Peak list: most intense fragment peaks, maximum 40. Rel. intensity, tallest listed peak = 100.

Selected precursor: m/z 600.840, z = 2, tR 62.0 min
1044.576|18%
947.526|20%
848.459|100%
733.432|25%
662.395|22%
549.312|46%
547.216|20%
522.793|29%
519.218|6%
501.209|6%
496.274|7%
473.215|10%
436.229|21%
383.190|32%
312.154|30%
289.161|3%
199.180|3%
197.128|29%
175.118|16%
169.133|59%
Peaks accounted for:
  175.118 y1+
  289.161 y3+
  436.229 y4+
  549.312 y5+
  662.395 y6+
  733.432 y7+
  848.459 y8+
  947.526 y9+
  1044.576 y10+
  522.793 y10++
  169.133 int(VP-CO)
  197.128 int(VP)
  312.154 int(PVD)
  383.190 int(PVDA)
  496.274 int(PVDAI)
Suggested sequence: GVPVDAILFGGR 0.90 or GVPVDAIIFGGR 0.05
Modifications: none
Calculated monoisotopic mass: 1199.6663 Da
Matched intensity: 91%
Precursor neutral mass: 1199.665 Da

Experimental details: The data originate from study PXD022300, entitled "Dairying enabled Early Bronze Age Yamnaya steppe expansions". The sample: organism: Homo sapiens; material: dental calculus (ancient). The protein sample was treated with trypsin for digestion. Instrument for these spectra: Q Exactive HF.